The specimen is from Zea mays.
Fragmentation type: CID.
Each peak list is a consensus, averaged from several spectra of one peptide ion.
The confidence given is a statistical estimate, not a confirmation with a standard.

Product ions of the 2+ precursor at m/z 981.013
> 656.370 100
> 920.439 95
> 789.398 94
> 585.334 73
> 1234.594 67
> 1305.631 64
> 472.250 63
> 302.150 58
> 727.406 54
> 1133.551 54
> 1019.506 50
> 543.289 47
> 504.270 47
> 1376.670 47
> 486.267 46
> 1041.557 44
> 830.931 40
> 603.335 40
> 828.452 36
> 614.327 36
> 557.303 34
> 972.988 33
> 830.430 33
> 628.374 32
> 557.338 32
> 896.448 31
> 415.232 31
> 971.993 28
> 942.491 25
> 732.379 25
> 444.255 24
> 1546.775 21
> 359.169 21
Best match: AVMIGLAATNVMGEVDITR (confident, 99%)
Elemental formula: C83H145N23O27S2
Monoisotopic mass: 1960.0122 Da
Matched intensity: 87%
Backbone bonds with an ion: 13 of 18
Order taken from the database: A1-M3, D16-R19
Peak identities:
656.37 → b7
920.44 → y8
789.40 → y7
585.33 → b6
1234.59 → y11
1305.63 → y12
472.25 → b5
302.15 → b3
727.41 → b8
1133.55 → y10
1019.51 → y9
504.27 → y4
1376.67 → y13
486.27 → y4-H2O
1041.56 → b11
830.93 → y16^2+ iso1
603.34 → y5
828.45 → b9
830.43 → y16^2+
628.37 → a7
557.34 → a6
415.23 → b4
971.99 → precursor-H2O^2+
942.49 → b10
732.38 → y6
444.26 → a5
1546.78 → y15